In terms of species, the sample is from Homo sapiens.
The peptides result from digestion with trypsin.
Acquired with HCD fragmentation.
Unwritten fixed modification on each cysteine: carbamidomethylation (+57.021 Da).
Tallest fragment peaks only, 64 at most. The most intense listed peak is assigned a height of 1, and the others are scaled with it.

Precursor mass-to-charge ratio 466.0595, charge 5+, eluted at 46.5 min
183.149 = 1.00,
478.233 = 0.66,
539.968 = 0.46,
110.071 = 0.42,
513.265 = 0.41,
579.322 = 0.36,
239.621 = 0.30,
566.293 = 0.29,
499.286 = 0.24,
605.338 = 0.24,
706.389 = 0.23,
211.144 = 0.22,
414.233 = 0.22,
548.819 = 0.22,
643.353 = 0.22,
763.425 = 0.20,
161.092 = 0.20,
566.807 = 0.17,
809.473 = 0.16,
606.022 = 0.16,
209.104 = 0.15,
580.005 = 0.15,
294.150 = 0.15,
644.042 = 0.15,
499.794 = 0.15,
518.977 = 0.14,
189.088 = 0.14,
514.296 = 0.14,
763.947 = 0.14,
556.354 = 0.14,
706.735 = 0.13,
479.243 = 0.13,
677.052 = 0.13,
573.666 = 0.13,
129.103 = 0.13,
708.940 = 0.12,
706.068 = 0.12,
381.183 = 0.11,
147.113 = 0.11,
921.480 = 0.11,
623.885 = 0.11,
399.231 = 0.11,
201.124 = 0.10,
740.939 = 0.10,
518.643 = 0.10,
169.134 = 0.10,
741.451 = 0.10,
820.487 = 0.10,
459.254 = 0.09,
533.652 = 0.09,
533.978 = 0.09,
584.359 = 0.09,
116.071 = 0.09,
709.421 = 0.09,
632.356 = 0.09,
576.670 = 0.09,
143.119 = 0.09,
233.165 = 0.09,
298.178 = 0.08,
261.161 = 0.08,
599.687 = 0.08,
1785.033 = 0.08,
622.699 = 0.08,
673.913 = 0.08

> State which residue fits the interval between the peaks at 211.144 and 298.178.
Here the gap is 87.034, a match for serine (S) with its residue mass of 87.032.

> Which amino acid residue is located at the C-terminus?
Residue: lysine (K).

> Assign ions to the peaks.
110.071 = H immonium, 129.103 = y1-H2O, 147.113 = y1, 161.092 = internal ST-CO, 183.149 = a2, 189.088 = internal ST, 201.124 = internal IS, 209.104 = internal HA, 211.144 = b2, 239.621 = y4 2+, 294.150 = y2, 298.178 = b3, 381.183 = y3, 399.231 = b4, 414.233 = y4-CH4SO, 459.254 = b9 2+, 478.233 = y4, 499.286 = y8 2+, 513.265 = b5, 539.968 = y14 3+, 548.819 = y9 2+, 566.293 = b11 2+, 579.322 = b16 3+, 605.338 = y16 3+, 643.353 = y17 3+

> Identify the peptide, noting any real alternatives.
PISTNPVHAVDVVLRHLPSM(+15.99)K - very strong, 99%

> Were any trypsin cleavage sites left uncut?
After R15; 1 in total.

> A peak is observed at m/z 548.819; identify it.
Ion: y9 2+. m/z: 548.819. Corresponds to the last 9 residues (VLRHLPSMK), charge 2+.